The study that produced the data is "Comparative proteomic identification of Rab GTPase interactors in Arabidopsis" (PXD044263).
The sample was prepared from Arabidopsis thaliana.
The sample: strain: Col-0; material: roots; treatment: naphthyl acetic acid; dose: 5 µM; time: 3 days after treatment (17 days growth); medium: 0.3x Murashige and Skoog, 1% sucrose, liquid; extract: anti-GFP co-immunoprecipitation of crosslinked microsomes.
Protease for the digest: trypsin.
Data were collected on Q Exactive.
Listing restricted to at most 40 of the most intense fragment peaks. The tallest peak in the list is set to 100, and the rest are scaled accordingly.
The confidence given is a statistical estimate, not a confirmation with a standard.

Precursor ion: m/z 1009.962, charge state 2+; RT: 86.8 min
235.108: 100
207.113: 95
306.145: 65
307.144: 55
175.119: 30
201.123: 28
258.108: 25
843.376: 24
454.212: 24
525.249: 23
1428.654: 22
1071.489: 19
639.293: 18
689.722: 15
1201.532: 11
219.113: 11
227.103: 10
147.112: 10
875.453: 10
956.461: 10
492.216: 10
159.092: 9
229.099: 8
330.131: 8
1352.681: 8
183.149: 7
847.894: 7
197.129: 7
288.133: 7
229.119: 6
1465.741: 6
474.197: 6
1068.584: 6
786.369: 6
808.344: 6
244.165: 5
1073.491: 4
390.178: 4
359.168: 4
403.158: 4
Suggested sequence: SFAADVDIEDLGFNAFC[+57.0215]K
How sure: very strong, 99%
Other possibilities: none in contention
Chemical formula: C90H131N21O30S; Bonds covered: 13 of 17; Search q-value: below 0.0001; Neutral mass: 2017.909 Da
Peak assignments: y1 (147.112), y2 (307.144), y3 (454.212), y4 (525.249), y5 (639.293), y6 (786.369), y7 (843.376), y8 (956.461), y9 (1071.489), y12 (1428.654), b2 (235.108), b3 (306.145), b5 (492.216), b3-H2O (288.133), b4-H2O (359.168), b5-H2O (474.197), a2 (207.113), int(DI-CO) (201.123), int(FA) (219.113), int(DI) (229.119), int(AAD) (258.108), int(DVD) (330.131), int(GFNA) (390.178)